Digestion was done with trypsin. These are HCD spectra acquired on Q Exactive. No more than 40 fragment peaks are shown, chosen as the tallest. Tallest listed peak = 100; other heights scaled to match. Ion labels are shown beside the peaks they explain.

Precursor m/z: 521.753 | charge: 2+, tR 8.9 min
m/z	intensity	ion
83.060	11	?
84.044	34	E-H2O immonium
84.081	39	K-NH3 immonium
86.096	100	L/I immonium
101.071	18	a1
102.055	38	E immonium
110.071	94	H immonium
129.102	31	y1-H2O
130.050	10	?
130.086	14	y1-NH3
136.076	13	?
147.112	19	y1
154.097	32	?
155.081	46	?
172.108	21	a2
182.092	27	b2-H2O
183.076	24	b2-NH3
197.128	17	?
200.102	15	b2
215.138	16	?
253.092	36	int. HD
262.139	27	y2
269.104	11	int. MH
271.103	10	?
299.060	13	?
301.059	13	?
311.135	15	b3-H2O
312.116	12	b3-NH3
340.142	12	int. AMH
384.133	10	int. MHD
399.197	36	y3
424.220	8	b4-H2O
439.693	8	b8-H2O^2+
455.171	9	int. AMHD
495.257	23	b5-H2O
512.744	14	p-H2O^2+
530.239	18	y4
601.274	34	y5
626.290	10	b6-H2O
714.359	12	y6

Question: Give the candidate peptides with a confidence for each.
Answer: QAEIAMHDK (99%)

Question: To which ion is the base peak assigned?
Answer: m/z 86.096, ion L/I immonium, the immonium ion of leucine or isoleucine.

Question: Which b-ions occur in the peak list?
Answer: b2.